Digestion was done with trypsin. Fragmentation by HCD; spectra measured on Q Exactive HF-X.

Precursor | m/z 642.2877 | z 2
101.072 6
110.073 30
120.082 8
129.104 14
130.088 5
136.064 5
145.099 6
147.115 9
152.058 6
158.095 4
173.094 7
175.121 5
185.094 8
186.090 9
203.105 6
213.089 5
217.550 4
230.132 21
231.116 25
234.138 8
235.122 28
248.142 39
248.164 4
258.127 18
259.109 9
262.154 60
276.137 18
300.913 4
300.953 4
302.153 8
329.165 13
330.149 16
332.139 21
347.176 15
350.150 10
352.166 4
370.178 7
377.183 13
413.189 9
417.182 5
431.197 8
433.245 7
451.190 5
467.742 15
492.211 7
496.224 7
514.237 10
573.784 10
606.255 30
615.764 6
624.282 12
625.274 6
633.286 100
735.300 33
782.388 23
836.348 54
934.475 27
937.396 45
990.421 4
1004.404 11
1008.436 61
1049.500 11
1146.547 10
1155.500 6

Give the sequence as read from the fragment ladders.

The precursor has m/z 642.2877 and charge 2+, which gives a neutral mass of 1282.561 Da.

Stepping through the y ions from the C-terminus, beginning from water plus a proton (19.018):
y1 175.121: +156.103 = R
y2 262.154: +87.033 = S
y3 377.183: +115.029 = D
y4 492.211: +115.028 = D
y5 606.255: +114.044 = N
y6 735.300: +129.045 = E
y7 836.348: +101.048 = T
y8 937.396: +101.048 = T
y9 1008.436: +71.040 = A
y10 1155.500: +147.064 = F
Delta (MH+ - last y): 128.07 = Q

From a start of one proton (1.007), the b ions read from the N-terminal end:
b2 276.137: +275.130 = a gap consistent with F + Q, or K + M(+15.99)
b3 347.176: +71.039 = A

So the match is QFATTENDDSR, and its mass works out to 1282.543 Da.

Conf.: 99%
Ions assigned: 101.07 is a1+ | 120.08 is Imm-F | 145.10 is internal-AT-CO | 158.10 is y1-NH3+ | 173.09 is internal-AT | 175.12 is y1+ | 185.09 is internal-TT-H2O | 203.11 is internal-TT | 248.14 is a2+ | 258.13 is b2-H2O+ | 259.11 is b2-NH3+ | 262.15 is y2+ | 276.14 is b2+ | 329.17 is b3-H2O+ | 330.15 is b3-NH3+ | 347.18 is b3+ | 377.18 is y3+ | 431.20 is b4-NH3+ | 492.21 is y4+ | 606.26 is y5+ | 633.29 is prec-H2O++ | 735.30 is y6+ | 836.35 is y7+ | 937.40 is y8+ | 990.42 is y9-H2O+ | 1004.40 is b9-H2O+ | 1008.44 is y9+ | 1155.50 is y10+
Another precursor seems to contribute: HPDPQFEGQTK, charge 2, m/z 642.31; its peaks: 147.12 is y1+ | 235.12 is b2+ | 248.16 is y2+ | 350.15 is b3+ | 433.25 is y4+ | 934.48 is y8+ | 1049.50 is y9+